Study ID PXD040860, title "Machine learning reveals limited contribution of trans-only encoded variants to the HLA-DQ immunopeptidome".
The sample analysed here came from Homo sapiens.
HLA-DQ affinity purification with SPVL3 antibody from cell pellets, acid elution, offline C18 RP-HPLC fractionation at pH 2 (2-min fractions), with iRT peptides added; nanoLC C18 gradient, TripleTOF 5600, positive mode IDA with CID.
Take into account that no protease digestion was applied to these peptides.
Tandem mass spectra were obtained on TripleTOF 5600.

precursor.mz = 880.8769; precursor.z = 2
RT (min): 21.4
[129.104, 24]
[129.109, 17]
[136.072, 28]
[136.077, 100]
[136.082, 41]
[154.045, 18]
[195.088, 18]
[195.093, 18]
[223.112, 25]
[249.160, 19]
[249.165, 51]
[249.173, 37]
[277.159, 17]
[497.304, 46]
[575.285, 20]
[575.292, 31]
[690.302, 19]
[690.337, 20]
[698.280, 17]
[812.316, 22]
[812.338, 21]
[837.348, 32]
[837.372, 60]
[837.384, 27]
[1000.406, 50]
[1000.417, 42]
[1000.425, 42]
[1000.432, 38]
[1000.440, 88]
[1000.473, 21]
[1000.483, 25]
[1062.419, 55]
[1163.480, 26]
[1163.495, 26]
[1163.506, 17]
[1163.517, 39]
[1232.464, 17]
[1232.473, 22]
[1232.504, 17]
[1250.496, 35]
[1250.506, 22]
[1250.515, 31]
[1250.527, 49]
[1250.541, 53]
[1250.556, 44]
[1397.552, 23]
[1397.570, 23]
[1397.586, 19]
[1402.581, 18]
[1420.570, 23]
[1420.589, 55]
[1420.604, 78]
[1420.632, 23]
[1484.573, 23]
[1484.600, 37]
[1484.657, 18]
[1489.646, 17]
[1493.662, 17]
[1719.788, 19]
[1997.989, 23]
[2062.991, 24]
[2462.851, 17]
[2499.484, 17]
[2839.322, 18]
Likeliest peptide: YLSM(+15.99)SYYFDRDDVA - 99%
Mods: oxidation on M4; Elemental formula: C79H109N17O27S; Precursor mass error: -0.4 ppm; From protein: Ferritin heavy chain (FTH1, P02794); Protein positions: 35-48; Neutral mass: 1759.739 Da
Peak annotations: 136.077 imm(Y), 249.160 a2, 277.159 b2, 575.285 y5, 690.302 y6, 837.372 y7, 1000.440 y8, 1163.495 y9, 1232.504 y10-H2O, 1250.527 y10, 1397.570 y11, 1420.604 y12-CH4SO, 1484.600 y12